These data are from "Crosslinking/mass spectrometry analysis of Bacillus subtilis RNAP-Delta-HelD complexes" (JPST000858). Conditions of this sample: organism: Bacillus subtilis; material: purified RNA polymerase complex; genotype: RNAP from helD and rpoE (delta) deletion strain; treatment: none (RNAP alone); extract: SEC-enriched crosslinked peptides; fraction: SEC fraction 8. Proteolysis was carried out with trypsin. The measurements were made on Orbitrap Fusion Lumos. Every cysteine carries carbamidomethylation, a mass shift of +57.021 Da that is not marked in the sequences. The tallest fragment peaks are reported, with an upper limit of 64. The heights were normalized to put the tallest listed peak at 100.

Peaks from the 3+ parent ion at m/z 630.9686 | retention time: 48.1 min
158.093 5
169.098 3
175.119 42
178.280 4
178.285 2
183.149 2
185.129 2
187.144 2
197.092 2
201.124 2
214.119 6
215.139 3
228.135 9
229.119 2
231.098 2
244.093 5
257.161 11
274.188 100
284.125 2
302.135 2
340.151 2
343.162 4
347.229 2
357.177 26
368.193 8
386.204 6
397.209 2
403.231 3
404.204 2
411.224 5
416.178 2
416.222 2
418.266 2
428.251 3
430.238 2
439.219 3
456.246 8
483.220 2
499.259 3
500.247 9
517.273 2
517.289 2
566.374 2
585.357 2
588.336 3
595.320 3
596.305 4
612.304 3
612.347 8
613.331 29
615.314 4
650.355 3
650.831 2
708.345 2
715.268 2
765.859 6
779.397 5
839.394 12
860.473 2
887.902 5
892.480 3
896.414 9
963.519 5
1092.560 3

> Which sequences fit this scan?
VNFDDAHEAIETMASIK
Certainty: 99%

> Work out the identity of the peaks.
b2-17 at 197.092 | y4-17^2 at 201.124 | b2 at 214.119 | y3 at 347.229 | y4 at 418.266 | y11^2 at 615.314 | y6 at 650.355 | y12^2 at 650.831 | y13^2 at 708.345 | y14^2 at 765.859 | y7 at 779.397 | y15^2 at 839.394 | y16-17^2 at 887.902 | y8 at 892.480 | y16^2 at 896.414 | y9 at 963.519 | y10 at 1092.560